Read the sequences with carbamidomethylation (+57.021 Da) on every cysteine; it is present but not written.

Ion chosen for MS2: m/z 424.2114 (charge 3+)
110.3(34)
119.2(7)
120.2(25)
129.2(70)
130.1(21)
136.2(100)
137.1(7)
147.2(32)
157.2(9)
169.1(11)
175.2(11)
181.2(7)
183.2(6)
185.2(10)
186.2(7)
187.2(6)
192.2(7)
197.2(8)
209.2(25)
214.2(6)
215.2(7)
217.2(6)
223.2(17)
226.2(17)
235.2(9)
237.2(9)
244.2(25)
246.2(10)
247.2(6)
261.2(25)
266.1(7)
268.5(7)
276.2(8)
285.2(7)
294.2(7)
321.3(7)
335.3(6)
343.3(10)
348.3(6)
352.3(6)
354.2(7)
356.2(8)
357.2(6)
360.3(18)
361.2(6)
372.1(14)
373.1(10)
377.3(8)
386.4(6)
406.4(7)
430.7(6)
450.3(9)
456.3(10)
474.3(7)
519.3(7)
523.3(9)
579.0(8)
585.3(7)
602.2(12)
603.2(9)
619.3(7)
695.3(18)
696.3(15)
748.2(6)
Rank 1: YAHFQTYVNK (0.99)
PTMs: none
Cleavages seen: 7 of 9
Protein match: Paired amphipathic helix protein Sin3a (Sin3A, A0A0B4K765)
Position in protein: 1902-1911
Organism: Drosophila melanogaster
Neutral mass: 1269.612 Da
Residues the ladder does not order: Y1-A2, Q5-T6
Ion assignments: 147.2 is y1, 261.2 is y2, 360.3 is y3, 523.3 is y4, 450.3 is y7++, 235.2 is b2, 372.1 is b3, 519.3 is b4, 456.3 is b7++, 129.2 is y1-H2O, 354.2 is b3-H2O, 110.3 is H immonium, 120.2 is F immonium, 136.2 is Y immonium, 361.2 is y3 isotope

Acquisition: Species listed for the study: Drosophila melanogaster and Homo sapiens. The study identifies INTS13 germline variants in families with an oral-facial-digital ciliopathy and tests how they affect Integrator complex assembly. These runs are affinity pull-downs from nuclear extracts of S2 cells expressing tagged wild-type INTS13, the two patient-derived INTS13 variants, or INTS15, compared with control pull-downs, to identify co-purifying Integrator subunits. Sample details: strain: S2. Enzyme used for proteolysis: trypsin. Instrument | Orbitrap Fusion. Fragments were measured at unit resolution, so match them within 0.5 m/z.